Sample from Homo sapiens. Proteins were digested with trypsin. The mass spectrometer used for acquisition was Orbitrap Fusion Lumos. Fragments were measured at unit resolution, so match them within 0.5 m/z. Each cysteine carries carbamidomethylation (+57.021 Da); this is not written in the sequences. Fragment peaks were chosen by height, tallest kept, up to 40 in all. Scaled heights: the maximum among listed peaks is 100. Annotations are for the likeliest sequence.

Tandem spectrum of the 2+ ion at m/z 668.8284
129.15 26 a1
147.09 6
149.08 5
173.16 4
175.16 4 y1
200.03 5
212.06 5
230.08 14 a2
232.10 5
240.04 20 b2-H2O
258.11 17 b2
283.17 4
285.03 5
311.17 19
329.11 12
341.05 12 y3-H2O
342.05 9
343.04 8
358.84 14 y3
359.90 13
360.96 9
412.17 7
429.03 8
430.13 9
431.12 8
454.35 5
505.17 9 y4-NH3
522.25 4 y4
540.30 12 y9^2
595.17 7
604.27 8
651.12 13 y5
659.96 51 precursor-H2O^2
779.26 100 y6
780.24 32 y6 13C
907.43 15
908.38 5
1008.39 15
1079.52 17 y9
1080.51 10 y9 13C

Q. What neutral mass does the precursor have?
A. The calculation (m/z − 1.00728) × 2 returns 1335.642 Da.

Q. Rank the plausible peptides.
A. [+42.0106]-NTNDAKEYLAR [0.90]